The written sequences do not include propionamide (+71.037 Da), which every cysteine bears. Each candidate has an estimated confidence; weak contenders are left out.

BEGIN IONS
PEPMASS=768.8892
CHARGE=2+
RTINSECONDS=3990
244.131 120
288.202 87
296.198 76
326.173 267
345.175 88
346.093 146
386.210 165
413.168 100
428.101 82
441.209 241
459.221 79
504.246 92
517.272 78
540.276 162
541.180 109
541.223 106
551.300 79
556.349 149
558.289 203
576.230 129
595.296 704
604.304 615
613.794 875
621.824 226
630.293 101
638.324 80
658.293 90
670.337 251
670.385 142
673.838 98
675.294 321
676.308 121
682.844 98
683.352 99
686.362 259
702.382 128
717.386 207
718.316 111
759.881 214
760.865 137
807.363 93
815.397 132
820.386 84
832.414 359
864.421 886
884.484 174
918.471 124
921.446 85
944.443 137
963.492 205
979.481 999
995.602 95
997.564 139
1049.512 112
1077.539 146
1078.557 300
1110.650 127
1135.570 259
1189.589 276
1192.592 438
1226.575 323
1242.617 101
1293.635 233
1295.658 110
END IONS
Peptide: TAATGGVFDISNLDR
Assignment confidence: confident, 99%
Modified residues: none; Molecular formula: C65H105N19O24; Calculated mass: 1535.7580 Da; Share of listed intensity explained: 40%; Backbone bonds with an ion: 10 of 14; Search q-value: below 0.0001; Taxon: Homo sapiens; Termini: one end was not made by the enzyme
Marked peaks: y8 at 979.481, y5 at 604.304, y11 at 1192.592, y7 at 832.414, y9 at 1078.557, y10 at 1135.570, b6-H2O at 441.209, y12 at 1293.635, parent-H2O^2 at 759.881, y6 at 717.386, b7 at 558.289, y3-NH3 at 386.210, b7-H2O at 540.276, y7-NH3 at 815.397, b3 at 244.131, y13^2 M+1 at 683.352, y13-H2O^2 at 673.838, y13^2 at 682.844, b4 at 345.175, b9 at 820.386, y12-H2O^2 at 638.324, b6 at 459.221, y4 at 517.272

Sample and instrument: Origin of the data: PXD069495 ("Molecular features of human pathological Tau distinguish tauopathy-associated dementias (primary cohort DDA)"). Derived from Homo sapiens. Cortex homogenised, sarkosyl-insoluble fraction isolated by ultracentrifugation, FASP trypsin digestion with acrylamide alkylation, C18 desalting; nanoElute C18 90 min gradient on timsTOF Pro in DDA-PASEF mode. Experimental condition: material: cerebral cortex; clinical group: chronic traumatic encephalopathy; extract: sarkosyl-insoluble fraction. Proteolysis was carried out with trypsin. Acquired on timsTOF Pro.